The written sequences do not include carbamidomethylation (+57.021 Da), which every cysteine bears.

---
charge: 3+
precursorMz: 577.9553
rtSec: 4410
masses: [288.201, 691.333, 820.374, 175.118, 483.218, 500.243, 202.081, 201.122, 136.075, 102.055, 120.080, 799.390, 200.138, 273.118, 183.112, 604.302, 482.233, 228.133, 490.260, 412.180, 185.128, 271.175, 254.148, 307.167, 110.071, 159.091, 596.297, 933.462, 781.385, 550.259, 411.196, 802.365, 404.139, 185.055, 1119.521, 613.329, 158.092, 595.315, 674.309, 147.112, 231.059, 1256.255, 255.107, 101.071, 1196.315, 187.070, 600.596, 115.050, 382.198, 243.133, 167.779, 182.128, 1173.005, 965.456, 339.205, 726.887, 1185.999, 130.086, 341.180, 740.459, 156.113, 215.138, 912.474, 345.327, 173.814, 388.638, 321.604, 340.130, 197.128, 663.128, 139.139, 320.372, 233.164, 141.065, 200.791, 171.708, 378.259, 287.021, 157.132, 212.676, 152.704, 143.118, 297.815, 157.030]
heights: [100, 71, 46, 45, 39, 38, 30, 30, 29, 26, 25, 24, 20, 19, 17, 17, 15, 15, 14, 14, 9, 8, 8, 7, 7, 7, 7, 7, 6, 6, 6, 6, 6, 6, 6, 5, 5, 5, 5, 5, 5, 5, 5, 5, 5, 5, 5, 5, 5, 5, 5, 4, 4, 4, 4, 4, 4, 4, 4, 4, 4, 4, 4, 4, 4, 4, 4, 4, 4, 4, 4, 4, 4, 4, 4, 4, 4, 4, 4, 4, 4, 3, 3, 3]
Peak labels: a1 at 101.07; Imm-E at 102.06; internal-AI-CO at 157.13; y1-NH3 at 158.09; y1 at 175.12; internal-AI at 185.13; internal-AD at 187.07; a2 at 200.14; internal-SN at 202.08; internal-LE-CO at 215.14; b2 at 228.13; internal-LE at 243.13; internal-SNA-H2O at 255.11; y2-NH3 at 271.18; internal-SNA at 273.12; y2 at 288.20; internal-SNSD at 404.14; b4-H2O at 411.20; b4-NH3 at 412.18; b5-H2O at 482.23; b5-NH3 at 483.22; y4 at 490.26; b5 at 500.24; b6-H2O at 595.32; b6-NH3 at 596.30; y5 at 604.30; b6 at 613.33; y6-NH3 at 674.31; y6 at 691.33; b8-H2O at 781.39; b8 at 799.39; y7-H2O at 802.37; y7 at 820.37; b9 at 912.47; y8 at 933.46; y10 at 1119.52
Assignment: QVSNAIADLESNSDIR
How sure: high, 99%
Mass error: +0.3 ppm
Explained intensity: 68%
Protein: 40S ribosomal protein S7 (bma-rps-7, A0A0J9Y8F8)
Position in protein: 22-37
Species: Brugia malayi
Observed mass: 1730.844 Da

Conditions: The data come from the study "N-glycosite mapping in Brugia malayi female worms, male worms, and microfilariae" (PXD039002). Sample source (organism): Brugia malayi. Recorded for this sample: material: whole worms; time: adult female; treatment: PNGase F deglycosylation in 18O water; extract: total tryptic peptides (no enrichment). Proteins were cut into peptides with trypsin. How were the spectra acquired? On Q Exactive, using HCD.